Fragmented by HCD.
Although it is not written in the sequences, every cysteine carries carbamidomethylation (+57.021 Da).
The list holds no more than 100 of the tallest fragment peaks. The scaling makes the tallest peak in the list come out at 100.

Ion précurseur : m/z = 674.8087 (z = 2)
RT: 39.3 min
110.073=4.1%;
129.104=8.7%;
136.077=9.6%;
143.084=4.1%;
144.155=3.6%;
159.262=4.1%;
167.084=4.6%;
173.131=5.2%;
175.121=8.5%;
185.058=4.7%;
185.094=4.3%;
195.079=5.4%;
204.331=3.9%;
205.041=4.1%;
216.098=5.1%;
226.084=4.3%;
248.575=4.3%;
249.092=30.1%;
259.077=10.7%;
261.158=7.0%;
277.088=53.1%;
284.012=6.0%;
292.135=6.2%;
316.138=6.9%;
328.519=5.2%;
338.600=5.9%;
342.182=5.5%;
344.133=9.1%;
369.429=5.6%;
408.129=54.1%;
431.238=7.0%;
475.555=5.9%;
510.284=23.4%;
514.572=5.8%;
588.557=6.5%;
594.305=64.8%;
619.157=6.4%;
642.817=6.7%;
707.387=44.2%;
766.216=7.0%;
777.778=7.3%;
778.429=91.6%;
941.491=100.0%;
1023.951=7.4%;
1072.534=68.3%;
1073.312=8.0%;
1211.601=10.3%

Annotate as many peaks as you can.
y1 (175.121); y3 (431.238); y4 (594.305); y5 (707.387); y6 (778.429); y7 (941.491); y8 (1072.534); b2 (277.088); b3 (408.129); b2-H2O (259.077); b3-CH4SO (344.133); a2 (249.092); Imm-Y (136.077)

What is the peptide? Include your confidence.
M[+15.9949]EMYAIYQQR (99%)

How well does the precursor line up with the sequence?
The error is +5.7 ppm, given a calculated m/z of 674.8048.

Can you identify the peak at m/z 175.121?
m/z 175.121 is due to y1, that is, the last residue (R), charge 1+.

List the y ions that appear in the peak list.
y1, y3, y4, y5, y6, y7 and y8.